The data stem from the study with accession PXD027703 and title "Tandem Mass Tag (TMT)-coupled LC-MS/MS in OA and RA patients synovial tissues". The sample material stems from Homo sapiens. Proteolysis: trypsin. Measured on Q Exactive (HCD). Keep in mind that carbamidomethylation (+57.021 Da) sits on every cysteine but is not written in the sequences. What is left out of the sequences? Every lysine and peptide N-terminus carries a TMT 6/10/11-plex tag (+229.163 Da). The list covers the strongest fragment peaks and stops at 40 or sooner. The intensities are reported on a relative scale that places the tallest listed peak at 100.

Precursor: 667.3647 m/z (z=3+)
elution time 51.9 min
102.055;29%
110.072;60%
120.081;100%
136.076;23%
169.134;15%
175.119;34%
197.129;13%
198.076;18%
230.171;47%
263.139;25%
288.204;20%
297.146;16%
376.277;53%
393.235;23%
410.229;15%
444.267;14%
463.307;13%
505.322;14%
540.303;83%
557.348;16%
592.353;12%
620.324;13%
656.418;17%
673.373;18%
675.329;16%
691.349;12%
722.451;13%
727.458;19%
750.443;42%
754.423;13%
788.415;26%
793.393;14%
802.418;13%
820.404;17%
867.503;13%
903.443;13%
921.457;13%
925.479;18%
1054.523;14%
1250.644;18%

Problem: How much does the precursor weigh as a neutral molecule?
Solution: It is 1999.072 Da, since (m/z − 1.00728) × 3 gives that value.

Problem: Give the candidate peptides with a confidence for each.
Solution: YFPIPVEHLEEEIR (99%)

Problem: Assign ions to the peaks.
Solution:
102.06 E immonium
110.07 H immonium
120.08 F immonium
136.08 Y immonium
169.13 int PV-CO
175.12 y1
197.13 int PV
230.17 whole tag
288.20 y2
393.24 b1
540.30 b2
673.37 int PIPVEH
675.33 y5
722.45 a4
750.44 b4
788.42 y6
925.48 y7
1054.52 y8
1250.64 y10